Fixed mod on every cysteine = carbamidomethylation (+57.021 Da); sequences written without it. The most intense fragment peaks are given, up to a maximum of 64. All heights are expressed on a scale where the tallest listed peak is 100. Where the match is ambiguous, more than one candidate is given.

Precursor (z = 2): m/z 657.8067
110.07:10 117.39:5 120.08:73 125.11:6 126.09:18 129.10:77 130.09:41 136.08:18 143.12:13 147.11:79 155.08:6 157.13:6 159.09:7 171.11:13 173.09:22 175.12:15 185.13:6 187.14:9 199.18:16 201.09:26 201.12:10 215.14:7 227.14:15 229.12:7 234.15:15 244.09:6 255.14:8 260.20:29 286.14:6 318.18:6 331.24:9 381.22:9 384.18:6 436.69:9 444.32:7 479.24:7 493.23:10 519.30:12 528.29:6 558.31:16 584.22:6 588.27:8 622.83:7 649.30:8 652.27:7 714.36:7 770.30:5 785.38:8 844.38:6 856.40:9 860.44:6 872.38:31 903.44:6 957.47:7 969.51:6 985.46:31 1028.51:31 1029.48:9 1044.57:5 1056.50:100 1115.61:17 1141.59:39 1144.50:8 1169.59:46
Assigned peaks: 120.08 [imm. F] | 129.10 [y1-H2O] | 130.09 [y1-NH3] | 143.12 [a1] | 147.11 [y1] | 159.09 [imm. W] | 171.11 [b1] | 234.15 [y2] | 286.14 [b2] | 381.22 [y3] | 528.29 [y4] | 584.22 [b5-NH3] | 649.30 [parent-NH3²⁺] | 714.36 [y5] | 770.30 [b6-NH3] | 1029.48 [y8] | 1144.50 [y9]
Proposed peptides:
#1 [+42.0106]-KDAEDWFFSK: 90%
Modified residues: acetylation on the N-terminus
Calculated monoisotopic mass: 1313.5928 Da
Error: +4.6 ppm
Intensity explained: 35%

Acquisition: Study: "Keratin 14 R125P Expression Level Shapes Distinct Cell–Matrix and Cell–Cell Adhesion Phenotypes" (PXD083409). organism=Homo sapiens. The study asks how the expression level of the dominant keratin 14 R125P mutation, which causes epidermolysis bullosa simplex, reshapes the adhesome and matrisome. Integrin adhesion complexes were isolated from isogenic human keratinocyte lines expressing defined ratios of wild-type and mutant K14 and quantified by label-free spectral-count proteomics. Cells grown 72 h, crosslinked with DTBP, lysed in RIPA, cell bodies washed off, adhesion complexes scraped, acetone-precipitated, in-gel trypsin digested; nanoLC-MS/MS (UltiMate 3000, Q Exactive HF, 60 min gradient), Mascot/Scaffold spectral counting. Recorded for this sample: material: integrin adhesion complexes from keratinocytes; time: 72 h culture; extract: DTBP-crosslinked integrin adhesion complex isolation, in-gel trypsin digestion. The protein sample was treated with trypsin for digestion. Source instrument: Q Exactive HF.